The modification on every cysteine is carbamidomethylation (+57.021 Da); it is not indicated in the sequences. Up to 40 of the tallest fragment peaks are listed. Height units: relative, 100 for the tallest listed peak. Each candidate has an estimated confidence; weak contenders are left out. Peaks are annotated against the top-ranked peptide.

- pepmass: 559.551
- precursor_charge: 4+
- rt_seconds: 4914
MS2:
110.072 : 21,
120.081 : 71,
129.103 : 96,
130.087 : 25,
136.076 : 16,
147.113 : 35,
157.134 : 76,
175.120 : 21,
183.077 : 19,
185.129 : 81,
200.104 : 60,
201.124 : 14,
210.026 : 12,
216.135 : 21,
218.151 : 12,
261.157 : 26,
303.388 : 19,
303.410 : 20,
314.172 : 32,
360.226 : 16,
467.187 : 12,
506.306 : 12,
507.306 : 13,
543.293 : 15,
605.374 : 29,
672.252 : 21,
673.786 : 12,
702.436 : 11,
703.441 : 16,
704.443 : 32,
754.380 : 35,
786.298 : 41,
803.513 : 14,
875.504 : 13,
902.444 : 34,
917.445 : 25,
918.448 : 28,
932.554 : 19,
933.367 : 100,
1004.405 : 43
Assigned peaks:
110.072 → imm H
120.081 → imm F
129.103 → y1-H2O
130.087 → y1-NH3
147.113 → y1
201.124 → y2-NH3
218.151 → y2
314.172 → b6-NH3^2
507.306 → b5
902.444 → y9
Shortlist:
1) AGHKLHVFDISKPACDGLAAK, 90%
Intensity explained: 29%
Backbone bonds with an ion: 4 of 20
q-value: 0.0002
Stretches of unproven order: A1-L5, H6-K12, P13-A19

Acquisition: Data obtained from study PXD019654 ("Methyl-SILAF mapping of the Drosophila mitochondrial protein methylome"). Species of origin: Drosophila melanogaster. Peptides were generated by digestion with trypsin. The technique used to fragment the peptides was HCD.